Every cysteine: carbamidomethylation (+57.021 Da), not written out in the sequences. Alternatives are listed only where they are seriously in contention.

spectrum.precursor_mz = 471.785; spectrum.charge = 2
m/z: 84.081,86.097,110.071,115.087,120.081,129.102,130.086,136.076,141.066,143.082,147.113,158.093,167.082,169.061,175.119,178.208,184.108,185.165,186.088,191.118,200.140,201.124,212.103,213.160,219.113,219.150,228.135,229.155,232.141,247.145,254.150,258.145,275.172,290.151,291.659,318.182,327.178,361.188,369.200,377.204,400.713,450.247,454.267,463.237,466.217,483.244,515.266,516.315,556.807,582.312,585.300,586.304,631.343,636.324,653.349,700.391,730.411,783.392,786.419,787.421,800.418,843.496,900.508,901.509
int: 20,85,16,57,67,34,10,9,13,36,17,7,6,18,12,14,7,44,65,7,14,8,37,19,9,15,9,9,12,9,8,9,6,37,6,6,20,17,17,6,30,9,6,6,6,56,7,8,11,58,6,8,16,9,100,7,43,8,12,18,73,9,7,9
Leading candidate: VLDVILN(deam)R (secure, 98%)
Formula: C42H75N11O13 | Monoisotopic mass: 941.5546 Da | Intensity explained: 17% | Backbone bonds with an ion: 4 of 7 | Precursor neutral mass: 941.555 Da
Labelled peaks:
- L/I immonium, 86.10
- y1-NH3, 158.09
- y1, 175.12
- a2, 185.17
- b2, 213.16
- y4, 516.32
- y6, 730.41
- y7, 843.50

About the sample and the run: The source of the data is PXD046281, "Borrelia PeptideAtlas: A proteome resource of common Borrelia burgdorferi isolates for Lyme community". This sample is of Borreliella burgdorferi origin. Sample details: run type: fraction series; strain: B31-5A4; extract: total proteome, high pH reversed-phase fractionation; fraction: fraction 5.